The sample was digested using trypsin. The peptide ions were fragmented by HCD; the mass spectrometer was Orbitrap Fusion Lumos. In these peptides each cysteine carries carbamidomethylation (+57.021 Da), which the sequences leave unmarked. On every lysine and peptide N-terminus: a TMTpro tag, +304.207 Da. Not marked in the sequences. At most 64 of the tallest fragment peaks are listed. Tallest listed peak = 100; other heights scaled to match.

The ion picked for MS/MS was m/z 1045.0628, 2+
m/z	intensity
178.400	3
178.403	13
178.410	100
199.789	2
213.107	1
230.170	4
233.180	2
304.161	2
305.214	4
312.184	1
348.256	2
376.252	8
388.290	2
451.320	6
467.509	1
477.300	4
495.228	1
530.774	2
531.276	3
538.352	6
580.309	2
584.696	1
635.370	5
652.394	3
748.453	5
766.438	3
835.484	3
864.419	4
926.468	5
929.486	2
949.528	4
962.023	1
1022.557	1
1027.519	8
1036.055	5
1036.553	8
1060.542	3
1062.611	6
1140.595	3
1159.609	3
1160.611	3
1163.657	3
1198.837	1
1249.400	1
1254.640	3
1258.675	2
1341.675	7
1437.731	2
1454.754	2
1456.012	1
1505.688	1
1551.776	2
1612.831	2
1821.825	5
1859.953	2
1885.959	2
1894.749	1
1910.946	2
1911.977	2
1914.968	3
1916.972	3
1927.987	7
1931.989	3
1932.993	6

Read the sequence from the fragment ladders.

The neutral mass calculated from the precursor m/z 1045.0628 and charge 2+ is 2088.111 Da.

Reading from the C-terminal end, the y series starts at water plus a proton (19.018):
y1 451.320: +432.302 = K(+304.21)
y2 538.352: +87.032 = S
y3 652.394: +114.042 = N
y4 766.438: +114.044 = N
y5 926.468: +160.030 = C(+57.02)
y6 1027.519: +101.051 = T
y7 1140.595: +113.076 = L/I
y8 1254.640: +114.045 = N
y9 1341.675: +87.035 = S
y10 1454.754: +113.079 = L/I
y12 1612.831: +158.077 = perhaps A + S, or G + T (order unknown)
From: last y ion; to: whole peptide (MH+); difference: 476.29 = perhaps A + T, after taking off the terminal +304.21 (order unknown)

Series: b; read from: N-terminus; start: a proton (1.007):
b1 376.252: +375.245 = A with the terminal +304.21
b2 477.300: +101.048 = T
b4 635.370: +158.070 = perhaps A + S, or G + T (order unknown)
b5 748.453: +113.083 = L/I
b6 835.484: +87.031 = S
b7 949.528: +114.044 = N
b8 1062.611: +113.083 = L/I
b9 1163.657: +101.046 = T
b11 1437.731: +274.074 = perhaps C(+57.02) + N (order unknown)
b12 1551.776: +114.045 = N
Last b ion to MH+ minus water: 519.33 = perhaps K(+304.21) + S (order unknown)

These steps get as far as AT[158.070]LSNLTCNNSK, leaving the gaps open. L = Leu or Ile.

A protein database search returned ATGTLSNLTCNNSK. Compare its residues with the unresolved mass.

158.070: GT, 158.069 by calculation
The whole peptide comes to 2088.113 Da, against 2088.111 measured.

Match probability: 99%
Matched peaks:
376.25  b1
1036.55  precursor-NH3++
1027.52  y6
1341.68  y9
451.32  y1
1062.61  b8
538.35  y2
748.45  b5
1036.06  precursor-H2O++
926.47  y5
635.37  b4
949.53  b7
477.30  b2
305.21  whole tag
652.39  y3
766.44  y4
1254.64  y8
1140.60  y7
1163.66  b9
835.48  b6
1612.83  y12
1437.73  b11
348.26  a1
1551.78  b12
1454.75  y10